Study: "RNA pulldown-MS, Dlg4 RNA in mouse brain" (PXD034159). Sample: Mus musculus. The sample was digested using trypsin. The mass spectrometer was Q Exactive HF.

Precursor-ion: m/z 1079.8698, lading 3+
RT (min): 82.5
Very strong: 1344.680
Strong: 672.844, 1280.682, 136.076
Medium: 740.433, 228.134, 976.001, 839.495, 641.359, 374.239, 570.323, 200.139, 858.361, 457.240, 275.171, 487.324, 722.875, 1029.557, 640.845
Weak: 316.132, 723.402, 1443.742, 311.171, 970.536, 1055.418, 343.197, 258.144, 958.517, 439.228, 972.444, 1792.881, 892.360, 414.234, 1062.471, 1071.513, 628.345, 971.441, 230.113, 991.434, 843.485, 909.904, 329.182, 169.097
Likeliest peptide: NITQIAVVMGSC(+57.02)TAGGAYVPAM(+15.99)ADENIIVQK (0.99)
Mods: carbamidomethylation on C12 and oxidation on M22
Chemical formula: C138H229N37O46S3
Calculated monoisotopic mass: 3236.5880 Da
Backbone bonds with an ion: 16 of 30
Order not fixed by the main ion series: N1-I2, G10-Y18, P20-M22, E25-I27, Q30-K31
Interpreted peaks: y(2) (275.171), y(3) (374.239), y(4) (487.324), y(7) (843.485), y(8) (958.517), y(9) (1029.557), y(12) (1344.680), y(12)^2+ (672.844), y(13) (1443.742), b(2) (228.134), b(3) (329.182), b(4) (457.240), b(5) (570.323), b(6) (641.359), b(7) (740.433), b(8) (839.495), b(9) (970.536), y(2)-NH3 (258.144), y(12)-CH4SO (1280.682), y(12)-CH4SO^2+ (640.845), b(3)-H2O (311.171), b(4)-H2O (439.228), b(7)-NH3 (723.402), a(2) (200.139), internal PA (169.097), internal TQ (230.113), internal PAM(+15.99) (316.132), internal ITQ (343.197), internal TQIA (414.234), Imm-Y (136.076)